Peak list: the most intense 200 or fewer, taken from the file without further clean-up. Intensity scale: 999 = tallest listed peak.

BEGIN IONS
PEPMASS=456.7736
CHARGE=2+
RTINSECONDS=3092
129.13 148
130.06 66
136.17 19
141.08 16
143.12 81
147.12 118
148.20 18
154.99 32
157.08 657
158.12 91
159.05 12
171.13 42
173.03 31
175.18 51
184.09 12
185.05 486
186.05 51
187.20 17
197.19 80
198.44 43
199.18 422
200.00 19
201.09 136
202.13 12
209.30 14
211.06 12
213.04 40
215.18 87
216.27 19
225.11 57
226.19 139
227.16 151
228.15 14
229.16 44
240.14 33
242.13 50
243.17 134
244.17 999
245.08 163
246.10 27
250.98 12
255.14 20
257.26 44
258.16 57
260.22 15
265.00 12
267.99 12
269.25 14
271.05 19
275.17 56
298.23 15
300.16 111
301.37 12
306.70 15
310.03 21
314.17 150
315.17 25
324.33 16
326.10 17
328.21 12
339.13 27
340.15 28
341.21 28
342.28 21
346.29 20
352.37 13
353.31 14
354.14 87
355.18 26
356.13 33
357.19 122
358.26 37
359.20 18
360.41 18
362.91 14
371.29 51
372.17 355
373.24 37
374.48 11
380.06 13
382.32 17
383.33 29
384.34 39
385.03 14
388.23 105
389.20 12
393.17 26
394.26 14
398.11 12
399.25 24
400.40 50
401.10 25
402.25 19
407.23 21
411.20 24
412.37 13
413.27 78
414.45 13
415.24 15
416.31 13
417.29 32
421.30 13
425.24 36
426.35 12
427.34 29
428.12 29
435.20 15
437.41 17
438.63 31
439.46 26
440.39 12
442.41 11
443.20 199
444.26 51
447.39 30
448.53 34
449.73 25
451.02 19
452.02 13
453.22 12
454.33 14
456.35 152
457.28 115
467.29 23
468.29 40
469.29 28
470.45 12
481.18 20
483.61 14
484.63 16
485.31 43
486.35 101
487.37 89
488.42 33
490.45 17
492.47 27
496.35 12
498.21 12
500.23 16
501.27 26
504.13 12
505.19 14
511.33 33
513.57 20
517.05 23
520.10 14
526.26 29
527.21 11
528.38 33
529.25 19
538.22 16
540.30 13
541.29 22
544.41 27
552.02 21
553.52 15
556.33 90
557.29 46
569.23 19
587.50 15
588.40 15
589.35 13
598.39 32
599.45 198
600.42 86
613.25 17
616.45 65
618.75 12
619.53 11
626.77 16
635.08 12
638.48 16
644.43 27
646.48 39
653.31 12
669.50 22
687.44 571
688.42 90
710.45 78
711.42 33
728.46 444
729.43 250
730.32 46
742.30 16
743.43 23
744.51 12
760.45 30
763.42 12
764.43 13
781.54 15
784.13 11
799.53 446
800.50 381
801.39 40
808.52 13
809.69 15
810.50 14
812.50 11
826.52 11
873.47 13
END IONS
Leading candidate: unassigned
Observed mass: 911.533 Da

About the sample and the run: For digestion, trypsin was used. Fragmentation: HCD; instrument: Orbitrap Fusion. MS2 resolution: low (0.5 m/z tolerance).